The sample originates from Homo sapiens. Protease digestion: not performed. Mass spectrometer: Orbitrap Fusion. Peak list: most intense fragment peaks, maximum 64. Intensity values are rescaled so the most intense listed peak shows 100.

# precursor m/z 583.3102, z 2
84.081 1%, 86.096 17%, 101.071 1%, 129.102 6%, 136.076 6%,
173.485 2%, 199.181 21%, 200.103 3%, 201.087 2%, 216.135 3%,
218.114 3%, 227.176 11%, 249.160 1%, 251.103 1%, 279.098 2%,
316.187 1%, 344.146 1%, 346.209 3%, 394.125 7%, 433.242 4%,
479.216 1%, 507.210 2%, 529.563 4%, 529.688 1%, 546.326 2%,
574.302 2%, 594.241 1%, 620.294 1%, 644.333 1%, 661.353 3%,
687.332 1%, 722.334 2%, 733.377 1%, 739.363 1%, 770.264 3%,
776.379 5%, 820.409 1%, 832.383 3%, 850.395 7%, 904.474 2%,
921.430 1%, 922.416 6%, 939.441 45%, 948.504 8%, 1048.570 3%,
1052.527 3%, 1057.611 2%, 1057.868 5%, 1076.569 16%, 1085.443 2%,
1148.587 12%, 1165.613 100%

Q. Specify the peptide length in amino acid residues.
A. 10 residues in total.

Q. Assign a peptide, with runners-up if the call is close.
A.
1) IIYDDLSKQA - 0.99

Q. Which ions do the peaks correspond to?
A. precursor 1165.613; y8 939.441; a2 199.181; L/I immonium 86.096; b9 1076.569; b2 227.176; b8 948.504; internal YDD 394.125; Y immonium 136.076; y8-17 922.416; y7 776.379; y4 433.242; y6 661.353; y2 218.114; a9 1048.570; internal SK 216.135; y3 346.209; y9 1052.527; y2-18 200.103; y2-17 201.087; y5 546.326; internal YD 279.098; internal IYDD 507.210; precursor-18^2 574.302; K-17 immonium 84.081; b6 733.377; b5 620.294; b7 820.409; internal YD-28 251.103; y8-18 921.430; Q immonium 101.071; internal DDL 344.146